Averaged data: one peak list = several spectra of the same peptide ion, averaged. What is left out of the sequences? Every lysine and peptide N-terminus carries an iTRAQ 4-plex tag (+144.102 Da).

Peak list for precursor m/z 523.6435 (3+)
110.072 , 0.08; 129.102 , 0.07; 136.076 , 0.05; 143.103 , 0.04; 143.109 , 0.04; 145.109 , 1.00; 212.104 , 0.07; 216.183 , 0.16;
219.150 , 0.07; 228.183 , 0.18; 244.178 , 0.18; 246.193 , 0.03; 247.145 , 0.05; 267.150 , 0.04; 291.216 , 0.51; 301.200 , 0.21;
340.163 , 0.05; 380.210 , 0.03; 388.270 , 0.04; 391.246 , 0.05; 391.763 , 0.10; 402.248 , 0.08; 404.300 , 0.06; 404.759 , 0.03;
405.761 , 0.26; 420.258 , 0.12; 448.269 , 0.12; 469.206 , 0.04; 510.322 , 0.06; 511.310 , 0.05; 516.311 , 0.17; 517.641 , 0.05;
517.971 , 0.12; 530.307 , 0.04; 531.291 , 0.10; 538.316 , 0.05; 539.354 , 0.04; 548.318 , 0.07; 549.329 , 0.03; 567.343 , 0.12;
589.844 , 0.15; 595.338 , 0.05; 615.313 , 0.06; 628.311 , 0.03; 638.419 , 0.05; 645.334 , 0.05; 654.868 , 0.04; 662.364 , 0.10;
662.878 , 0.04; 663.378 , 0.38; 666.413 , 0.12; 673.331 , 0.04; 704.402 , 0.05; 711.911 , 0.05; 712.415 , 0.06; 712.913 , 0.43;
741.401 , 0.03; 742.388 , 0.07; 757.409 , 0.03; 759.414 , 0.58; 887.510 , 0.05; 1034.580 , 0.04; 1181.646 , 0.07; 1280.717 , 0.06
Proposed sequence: VFFKPNQEK
Confidence in the match: almost certain, 99%
Formula: C66[13C]9H117N16[15N]3O17; Theoretical neutral mass: 1567.9088 Da; Matched intensity: 66%; Bonds covered: 8 of 8; Species: Plasmodium falciparum; Order not fixed by the main ion series: none
Ion assignments: 291.216: y1, 420.258: y2, 548.318: y3, 662.364: y4, 759.414: y5, 380.210: y5²⁺, 516.311: y6²⁺, 589.844: y7²⁺, 663.378: y8²⁺, 244.178: b1, 391.246: b2, 538.316: b3, 405.761: b4²⁺, 511.310: b6²⁺, 402.248: y2-H2O, 530.307: y3-H2O, 531.291: y3-NH3, 645.334: y4-NH3, 741.401: y5-H2O, 742.388: y5-NH3, 654.868: y8-NH3²⁺, 216.183: a1, 510.322: a3, 517.641: parent-H2O³⁺, 517.971: parent-NH3³⁺, 212.104: internal-PN, 340.163: internal-PNQ, 469.206: internal-PNQE, 567.343: internal-FFK, 145.109: tag ion, 549.329: y3 isotope

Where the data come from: Taxonomy: Plasmodium falciparum. How were the ions fragmented? By HCD.